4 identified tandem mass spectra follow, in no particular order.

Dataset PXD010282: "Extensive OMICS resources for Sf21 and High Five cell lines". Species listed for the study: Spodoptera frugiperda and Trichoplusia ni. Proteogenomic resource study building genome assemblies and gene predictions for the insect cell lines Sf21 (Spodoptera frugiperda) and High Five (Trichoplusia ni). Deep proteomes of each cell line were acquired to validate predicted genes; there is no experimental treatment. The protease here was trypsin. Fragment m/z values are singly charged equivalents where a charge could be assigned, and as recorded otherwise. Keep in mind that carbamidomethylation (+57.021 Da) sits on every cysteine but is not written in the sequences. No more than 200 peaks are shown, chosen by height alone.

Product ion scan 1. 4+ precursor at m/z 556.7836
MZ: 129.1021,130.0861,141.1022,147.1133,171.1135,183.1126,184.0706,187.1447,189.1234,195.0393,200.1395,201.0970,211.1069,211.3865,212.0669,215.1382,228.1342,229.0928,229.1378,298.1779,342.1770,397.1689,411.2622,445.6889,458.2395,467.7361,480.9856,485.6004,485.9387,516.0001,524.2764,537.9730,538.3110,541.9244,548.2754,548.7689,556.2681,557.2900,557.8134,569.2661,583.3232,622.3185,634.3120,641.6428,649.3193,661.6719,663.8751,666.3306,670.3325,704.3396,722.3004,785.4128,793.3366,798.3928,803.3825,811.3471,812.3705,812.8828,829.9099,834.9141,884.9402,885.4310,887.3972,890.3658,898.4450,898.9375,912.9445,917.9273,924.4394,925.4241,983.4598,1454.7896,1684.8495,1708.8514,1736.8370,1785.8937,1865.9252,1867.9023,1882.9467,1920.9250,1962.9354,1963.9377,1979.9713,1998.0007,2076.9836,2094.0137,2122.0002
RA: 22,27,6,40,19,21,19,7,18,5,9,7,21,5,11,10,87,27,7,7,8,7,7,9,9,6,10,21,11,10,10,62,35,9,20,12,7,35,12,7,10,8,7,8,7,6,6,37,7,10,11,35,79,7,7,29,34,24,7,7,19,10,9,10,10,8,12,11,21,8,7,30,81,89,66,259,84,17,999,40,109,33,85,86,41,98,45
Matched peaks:
147.11	y1
1454.79	y12
485.60	y12^3
785.41	y13^2
1684.85	y14
1785.89	y15
1882.95	y16
666.33	y17^3
228.13	b2
342.18	b3
129.10	y1-H2O
130.09	y1-NH3
884.94	y15-NH3^2
1865.93	y16-NH3
1979.97	y17-NH3
2094.01	y18-NH3
211.11	b2-NH3
200.14	a2
201.10	internal NN-CO
229.09	internal NN
229.14	b2+i
485.94	y12^3+i
Possible sequences:
* INNPTDDENPRRPNIMSIK - 0.90
Precursor mass error: -0.6 ppm
Backbone bonds with an ion: 7 of 18
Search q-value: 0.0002

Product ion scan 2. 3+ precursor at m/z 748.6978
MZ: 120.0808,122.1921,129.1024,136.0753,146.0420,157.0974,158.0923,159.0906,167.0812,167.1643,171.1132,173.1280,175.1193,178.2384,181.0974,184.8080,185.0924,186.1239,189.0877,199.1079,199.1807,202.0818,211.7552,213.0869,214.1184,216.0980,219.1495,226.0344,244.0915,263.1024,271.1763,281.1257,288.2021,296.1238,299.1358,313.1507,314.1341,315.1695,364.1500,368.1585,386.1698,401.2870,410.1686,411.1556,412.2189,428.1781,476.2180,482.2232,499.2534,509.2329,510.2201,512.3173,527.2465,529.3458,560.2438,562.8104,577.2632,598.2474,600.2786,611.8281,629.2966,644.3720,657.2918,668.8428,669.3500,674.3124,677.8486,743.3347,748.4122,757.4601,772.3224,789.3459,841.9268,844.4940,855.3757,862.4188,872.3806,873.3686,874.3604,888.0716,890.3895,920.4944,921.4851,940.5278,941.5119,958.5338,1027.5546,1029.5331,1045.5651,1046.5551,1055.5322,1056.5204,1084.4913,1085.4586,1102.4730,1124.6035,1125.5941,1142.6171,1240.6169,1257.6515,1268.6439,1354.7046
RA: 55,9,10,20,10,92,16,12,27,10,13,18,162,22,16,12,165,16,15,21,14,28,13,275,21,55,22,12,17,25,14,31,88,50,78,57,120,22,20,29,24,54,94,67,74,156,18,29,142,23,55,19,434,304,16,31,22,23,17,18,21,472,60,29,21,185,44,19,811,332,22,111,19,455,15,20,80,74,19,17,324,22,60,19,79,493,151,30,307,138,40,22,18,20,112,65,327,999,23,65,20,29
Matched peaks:
175.12	y1
288.20	y2
401.29	y3
529.35	y4
644.37	y5
757.46	y6
844.49	y7
958.53	y8
1045.57	y9
1142.62	y10
1257.65	y11
1354.70	y12
677.85	y12^2
213.09	b2
314.13	b3
428.18	b4
527.25	b5
674.31	b6
789.35	b7
890.39	b8
1102.47	b10
158.09	y1-NH3
271.18	y2-NH3
512.32	y4-NH3
940.53	y8-H2O
941.51	y8-NH3
1027.55	y9-H2O
1124.60	y10-H2O
1125.59	y10-NH3
562.81	y10-H2O^2
1240.62	y11-NH3
668.84	y12-H2O^2
1056.52	y19-NH3^2
296.12	b3-H2O
410.17	b4-H2O
411.16	b4-NH3
509.23	b5-H2O
510.22	b5-NH3
657.29	b6-NH3
772.32	b7-NH3
872.38	b8-H2O
873.37	b8-NH3
185.09	a2
499.25	a5
171.11	internal PT-CO
181.10	internal PT-H2O
186.12	internal NV-CO
199.11	internal PT
202.08	internal SN
214.12	internal NV
216.10	internal TN
244.09	internal DQ
263.10	internal FD
281.13	internal PSN-H2O
299.14	internal PSN
313.15	internal PTN
364.15	internal FDT
386.17	internal PSNS
412.22	internal PTNV
476.22	internal NVFD
598.25	internal PDPSNS
120.08	immonium F
669.35	y12-H2O^2+i
Possible sequences:
* DPTNVFDTPDPSNSLDQILR - 0.99
Precursor mass error: +0.4 ppm
Backbone bonds with an ion: 18 of 19
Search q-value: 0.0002

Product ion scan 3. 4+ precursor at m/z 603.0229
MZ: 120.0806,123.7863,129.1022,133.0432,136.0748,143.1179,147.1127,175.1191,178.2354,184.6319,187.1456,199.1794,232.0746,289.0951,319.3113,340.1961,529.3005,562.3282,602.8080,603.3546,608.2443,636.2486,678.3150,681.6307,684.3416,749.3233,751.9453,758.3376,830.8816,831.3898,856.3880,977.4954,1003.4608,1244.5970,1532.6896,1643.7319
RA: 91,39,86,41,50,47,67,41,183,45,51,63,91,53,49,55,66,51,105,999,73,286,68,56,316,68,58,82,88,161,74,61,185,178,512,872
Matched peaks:
147.11	y1
684.34	y5
856.39	y7
1003.46	y8
1244.60	y10
1532.69	y12
830.88	y13^2
232.07	b2
636.25	b6
749.32	b7
129.10	y1-H2O
678.32	y11-NH3^2
758.34	y12-NH3^2
1643.73	y13-NH3
289.10	internal QC
120.08	immonium F
133.04	immonium C(cam)
831.39	y13^2+i
Possible sequences:
* ACEFAGIQCQIQFGDHREDK - 0.90
Precursor mass error: -0.5 ppm
Backbone bonds with an ion: 9 of 19
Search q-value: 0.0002

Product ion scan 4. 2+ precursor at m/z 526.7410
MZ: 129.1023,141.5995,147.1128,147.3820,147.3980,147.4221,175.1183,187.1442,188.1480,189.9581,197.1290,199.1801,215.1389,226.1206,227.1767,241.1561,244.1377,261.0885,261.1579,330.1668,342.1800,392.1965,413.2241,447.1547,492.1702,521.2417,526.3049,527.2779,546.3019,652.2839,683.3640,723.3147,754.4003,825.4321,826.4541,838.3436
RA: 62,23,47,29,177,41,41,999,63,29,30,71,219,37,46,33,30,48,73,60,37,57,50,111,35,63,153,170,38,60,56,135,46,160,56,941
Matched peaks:
147.11	y1
261.16	y2
392.20	y3
521.24	y4
652.28	y5
723.31	y6
838.34	y7
215.14	b2
330.17	b3
129.10	y1-H2O
197.13	b2-H2O
187.14	a2
261.09	internal ME
447.15	internal DAME
188.15	a2+i
Possible sequences:
* TLDAMEMNK - 0.99
Precursor mass error: -0.4 ppm
Backbone bonds with an ion: 7 of 8
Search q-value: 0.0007